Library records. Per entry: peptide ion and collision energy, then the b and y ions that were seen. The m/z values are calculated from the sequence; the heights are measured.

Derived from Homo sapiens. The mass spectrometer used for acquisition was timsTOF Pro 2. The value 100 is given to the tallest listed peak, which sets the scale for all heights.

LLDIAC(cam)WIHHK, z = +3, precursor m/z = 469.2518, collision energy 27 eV
284.17|33 <y2>
342.20|40 <b3>
360.70|58 <y5(2+)>
421.23|69 <y3>
440.72|54 <y6(2+)>
455.29|40 <b4>
476.23|42 <y7(2+)>
526.32|37 <b5>
532.78|73 <y8(2+)>
534.31|69 <y4>
590.29|100 <y9(2+)>
646.83|74 <y10(2+)>
686.35|29 <b6>
720.39|92 <y5>
872.43|32 <b7>
880.42|100 <y6>
951.46|99 <y7>
1064.55|45 <y8>
1179.57|25 <y9>

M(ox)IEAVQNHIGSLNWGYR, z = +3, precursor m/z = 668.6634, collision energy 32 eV
390.17|67 <b3>
395.20|63 <y3>
560.27|30 <b5>
695.33|39 <y5>
722.86|65 <y12(2+)>
772.39|59 <y13(2+)>
807.91|16 <y14(2+)>
808.41|53 <y6>
872.43|100 <y15(2+)>
928.97|55 <y16(2+)>
939.44|31 <b8>
952.46|53 <y8>
1065.55|28 <y9>
1202.61|20 <y10>

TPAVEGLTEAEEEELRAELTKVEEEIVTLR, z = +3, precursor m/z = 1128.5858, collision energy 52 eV
369.21|44 <b4>
389.25|92 <y3>
488.32|61 <y4>
498.26|79 <b5>
555.28|43 <b6>
668.36|50 <b7>
730.45|61 <y6>
769.41|58 <b8>
859.49|65 <y7>
893.51|30 <y15(2+)>
950.05|58 <y16(2+)>
969.49|42 <b10>
988.53|32 <y8>
1014.57|100 <y17(2+)>
1149.08|73 <b21(2+)>
1198.61|50 <b22(2+)>
1243.65|44 <y21(2+)>
1308.17|48 <y22(2+)>
1358.70|99 <y23(2+)>
1415.24|8 <y24(2+)>
1443.75|98 <y25(2+)>
1508.27|23 <y26(2+)>
1557.81|51 <y27(2+)>

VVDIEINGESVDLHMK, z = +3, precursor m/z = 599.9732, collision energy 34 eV
314.17|85 <b3>
415.21|49 <y3>
415.22|28 <y7(2+)>
528.30|45 <y4>
556.30|42 <b5>
621.81|34 <y11(2+)>
643.32|49 <y5>
669.38|30 <b6>
686.33|100 <y12(2+)>
742.39|43 <y6>
783.42|44 <b7>
800.39|60 <y14(2+)>
826.40|24 <b15(2+)>
829.42|43 <y7>
840.45|42 <b8>
849.92|15 <y15(2+)>
958.47|25 <y8>
969.49|46 <b9>
1015.49|38 <y9>
1129.53|21 <y10>
1155.59|27 <b11>
1242.61|30 <y11>
1383.70|5 <b13>

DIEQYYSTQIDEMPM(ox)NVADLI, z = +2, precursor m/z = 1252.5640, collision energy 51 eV
649.28|65 <b5>
812.35|99 <b6>
888.45|100 <y8>
1019.49|18 <y9>
1241.57|77 <b10>
1485.64|65 <b12>
1504.70|9 <y13>

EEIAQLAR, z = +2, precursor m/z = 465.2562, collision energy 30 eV
359.24|18 <y3>
372.18|22 <b3>
487.30|24 <y4>
558.34|100 <y5>
671.42|36 <y6>
800.46|15 <y7>

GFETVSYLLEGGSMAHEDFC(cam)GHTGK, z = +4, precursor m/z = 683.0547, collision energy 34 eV
305.18|30 <y3>
330.15|8 <y6(2+)>
334.14|33 <b3>
435.19|8 <b4>
442.24|17 <y4>
461.20|19 <y8(2+)>
499.26|22 <y5>
534.26|12 <b5>
594.25|21 <y10(2+)>
621.29|18 <b6>
629.77|18 <y11(2+)>
659.29|4 <y6>
695.29|24 <y12(2+)>
738.80|14 <y13(2+)>
767.31|26 <y14(2+)>
784.35|19 <b7>
795.82|93 <y15(2+)>
806.36|22 <y7>
840.39|18 <b16(2+)>
860.35|89 <y16(2+)>
897.44|20 <b8>
916.89|100 <y17(2+)>
921.39|16 <y8>
973.43|23 <y18(2+)>
1010.52|5 <b9>
1050.43|11 <y9>
1054.96|19 <y19(2+)>
1098.48|58 <y20(2+)>
1139.56|13 <b10>
1148.01|20 <y21(2+)>
1187.49|23 <y10>
1253.60|2 <b12>
1258.53|9 <y11>
1336.59|2 <y24(2+)>
1389.57|13 <y12>
1476.60|6 <y13>
1533.62|2 <y14>

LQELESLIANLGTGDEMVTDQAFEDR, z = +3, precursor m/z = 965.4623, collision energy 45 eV
290.15|53 <y2>
371.19|49 <b3>
419.19|34 <y3>
484.28|54 <b4>
540.75|36 <y9(2+)>
566.26|70 <y4>
613.32|32 <b5>
637.29|74 <y5>
700.35|34 <b6>
765.35|25 <y6>
813.44|31 <b7>
835.85|66 <y15(2+)>
880.38|71 <y7>
892.39|39 <y16(2+)>
926.52|67 <b8>
981.43|100 <y8>
984.93|45 <y18(2+)>
997.56|34 <b9>
1080.50|41 <y9>
1111.60|21 <b10>
1211.54|46 <y10>
1224.68|28 <b11>
1281.70|48 <b12>
1340.58|21 <y11>
1455.61|32 <y12>
1512.63|5 <y13>
1613.67|5 <y14>
1670.70|14 <y15>

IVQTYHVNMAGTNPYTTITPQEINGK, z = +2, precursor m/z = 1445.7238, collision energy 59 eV
742.39|11 <b6>
785.42|100 <y7>
841.46|66 <b7>
886.46|68 <y8>
999.55|44 <y9>
1157.58|35 <b10>
1315.65|11 <b12>
1429.69|85 <b13>

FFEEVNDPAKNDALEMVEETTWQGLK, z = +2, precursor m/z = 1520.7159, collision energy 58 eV
445.28|76 <y4>
553.23|100 <b4>
652.30|62 <b5>
732.40|47 <y6>
766.34|82 <b6>
881.37|74 <b7>
1177.55|12 <b10>
1291.60|74 <b11>
1321.65|12 <y11>